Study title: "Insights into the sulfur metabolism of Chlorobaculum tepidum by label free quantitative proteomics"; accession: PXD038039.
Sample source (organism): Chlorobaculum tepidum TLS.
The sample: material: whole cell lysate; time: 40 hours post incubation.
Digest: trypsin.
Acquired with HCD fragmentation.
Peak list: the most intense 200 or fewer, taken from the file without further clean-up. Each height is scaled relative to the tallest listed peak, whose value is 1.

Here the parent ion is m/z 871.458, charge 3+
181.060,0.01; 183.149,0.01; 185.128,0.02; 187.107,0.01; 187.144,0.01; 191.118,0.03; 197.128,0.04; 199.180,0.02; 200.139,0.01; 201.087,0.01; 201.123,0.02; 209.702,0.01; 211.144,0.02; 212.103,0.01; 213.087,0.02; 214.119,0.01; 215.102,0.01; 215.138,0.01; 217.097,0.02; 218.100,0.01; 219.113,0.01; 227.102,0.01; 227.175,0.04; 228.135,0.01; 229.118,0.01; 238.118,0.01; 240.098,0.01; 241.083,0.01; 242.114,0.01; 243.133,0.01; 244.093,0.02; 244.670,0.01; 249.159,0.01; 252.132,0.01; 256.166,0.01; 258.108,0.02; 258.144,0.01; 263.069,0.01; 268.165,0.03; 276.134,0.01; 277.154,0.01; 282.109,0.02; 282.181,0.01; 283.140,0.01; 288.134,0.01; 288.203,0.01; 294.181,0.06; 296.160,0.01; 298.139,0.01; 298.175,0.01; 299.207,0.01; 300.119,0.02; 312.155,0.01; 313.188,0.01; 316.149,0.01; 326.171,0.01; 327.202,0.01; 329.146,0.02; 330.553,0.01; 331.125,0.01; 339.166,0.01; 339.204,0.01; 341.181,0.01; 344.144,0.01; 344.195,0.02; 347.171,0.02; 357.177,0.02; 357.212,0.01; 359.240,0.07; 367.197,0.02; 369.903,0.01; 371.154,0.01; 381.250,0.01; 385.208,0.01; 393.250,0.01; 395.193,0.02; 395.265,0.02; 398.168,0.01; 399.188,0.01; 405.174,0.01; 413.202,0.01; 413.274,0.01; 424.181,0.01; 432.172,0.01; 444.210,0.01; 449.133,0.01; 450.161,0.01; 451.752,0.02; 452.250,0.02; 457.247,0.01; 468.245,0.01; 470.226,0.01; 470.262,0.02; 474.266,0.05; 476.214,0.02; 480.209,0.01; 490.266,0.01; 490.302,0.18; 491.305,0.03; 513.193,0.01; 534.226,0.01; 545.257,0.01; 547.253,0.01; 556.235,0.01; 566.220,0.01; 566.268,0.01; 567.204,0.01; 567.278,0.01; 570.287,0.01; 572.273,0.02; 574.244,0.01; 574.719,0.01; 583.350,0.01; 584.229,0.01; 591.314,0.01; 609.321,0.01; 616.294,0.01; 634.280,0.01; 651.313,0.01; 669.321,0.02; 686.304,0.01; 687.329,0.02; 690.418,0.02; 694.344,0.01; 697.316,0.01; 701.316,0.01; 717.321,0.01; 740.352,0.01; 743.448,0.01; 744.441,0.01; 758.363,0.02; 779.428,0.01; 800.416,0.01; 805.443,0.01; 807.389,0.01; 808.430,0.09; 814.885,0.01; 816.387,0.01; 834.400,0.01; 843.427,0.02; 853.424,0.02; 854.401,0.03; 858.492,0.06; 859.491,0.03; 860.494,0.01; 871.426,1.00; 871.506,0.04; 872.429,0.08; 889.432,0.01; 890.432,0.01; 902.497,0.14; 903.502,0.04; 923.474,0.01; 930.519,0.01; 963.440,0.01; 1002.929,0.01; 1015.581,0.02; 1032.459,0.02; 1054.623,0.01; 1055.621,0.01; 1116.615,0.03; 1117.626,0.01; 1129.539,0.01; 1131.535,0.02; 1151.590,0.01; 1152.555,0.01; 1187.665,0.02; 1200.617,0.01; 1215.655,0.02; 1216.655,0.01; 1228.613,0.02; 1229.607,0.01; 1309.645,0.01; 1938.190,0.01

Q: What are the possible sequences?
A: {"AFQEASTVESVYIATLPDSIPVFK": "99%"}

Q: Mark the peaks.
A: 191.12 a2 | 197.13 y3^2 | 219.11 b2 | 277.15 y2-17 | 282.11 internal PDS-18 | 294.18 y2 | 298.14 internal VES-18 | 298.18 internal SIP | 300.12 internal PDS | 316.15 internal VES | 326.17 internal LPD | 329.15 internal QEA | 344.20 internal PVF | 347.17 b3 | 393.25 y3 | 405.17 internal FQE | 413.20 internal LPDS | 451.75 y8^2 | 452.25 y8^2 M+1 | 476.21 b4 | 490.30 y4 | 491.31 y4 M+1 | 547.25 b5 | 609.32 internal PDSIPV | 634.28 b6 | 690.42 y6 | 717.32 b7-18 | 805.44 y7 | 816.39 b8-18 | 834.40 b8 | 902.50 y8 | 903.50 y8 M+1 | 930.52 y17-18^2 | 963.44 b9 | 1015.58 y9 | 1032.46 b10-18 | 1131.54 b11-18 | 1187.67 y11

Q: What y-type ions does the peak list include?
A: y2, y3, y4, y6, y7, y8, y9 and y11.